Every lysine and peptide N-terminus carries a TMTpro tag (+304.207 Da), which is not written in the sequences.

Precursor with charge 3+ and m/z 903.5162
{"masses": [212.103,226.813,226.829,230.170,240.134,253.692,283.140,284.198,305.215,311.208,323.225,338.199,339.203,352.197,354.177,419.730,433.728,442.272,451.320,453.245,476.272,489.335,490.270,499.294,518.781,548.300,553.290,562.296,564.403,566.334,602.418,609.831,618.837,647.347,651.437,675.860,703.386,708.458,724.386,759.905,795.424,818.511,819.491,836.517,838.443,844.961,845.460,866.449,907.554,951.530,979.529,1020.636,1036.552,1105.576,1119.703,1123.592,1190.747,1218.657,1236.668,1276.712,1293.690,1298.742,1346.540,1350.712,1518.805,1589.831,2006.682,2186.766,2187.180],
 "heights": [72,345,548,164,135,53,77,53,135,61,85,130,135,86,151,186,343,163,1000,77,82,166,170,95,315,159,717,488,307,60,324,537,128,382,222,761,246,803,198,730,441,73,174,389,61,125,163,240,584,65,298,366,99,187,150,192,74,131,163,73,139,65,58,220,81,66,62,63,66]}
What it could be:
1. HGGFYLGSIGGPAAVLAQGSIK, secure, 99%
PTMs: only the fixed ones; Mass error: -1.4 ppm; Intensity explained: 80%; Bonds covered: 20 of 21; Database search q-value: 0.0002; Precursor neutral mass: 2707.527 Da; Order not fixed by the main ion series: G3-F4
Fragment assignments: 451.320 [y1] | 708.458 [y4] | 675.860 [b11²⁺] | 759.905 [b13²⁺] | 553.290 [b8-H2O²⁺] | 907.554 [y6] | 609.831 [b9-H2O²⁺] | 562.296 [b8²⁺] | 795.424 [b14²⁺] | 836.517 [y5] | 647.347 [b10²⁺] | 1020.636 [y7] | 433.728 [b5²⁺] | 518.781 [b7²⁺] | 564.403 [y2] | 979.529 [b6] | 703.386 [b4] | 866.449 [b5] | 651.437 [y3] | 1350.712 [b11] | 724.386 [b12²⁺] | 1123.592 [b8] | 1105.576 [b8-H2O] | 819.491 [y5-NH3] | 490.270 [b6²⁺] | 442.272 [b1] | 845.460 [b15²⁺ M+1] | 1236.668 [b9] | 1119.703 [y8] | 1293.690 [b10] | 240.134 [internal PAA] | 339.203 [internal PAAV] | 305.215 [tag ion] | 1218.657 [b9-H2O] | 618.837 [b9²⁺] | 844.961 [b15²⁺] | 1036.552 [b7] | 499.294 [b2] | 352.197 [b4²⁺] | 1518.805 [b13] | 283.140 [internal GGPA] | 1190.747 [y9] | 818.511 [y5-H2O] | 212.103 [internal GGP] | 1589.831 [b14] | 284.198 [internal AVL]

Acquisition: The digestion used trypsin. Instrument used: Orbitrap Fusion Lumos.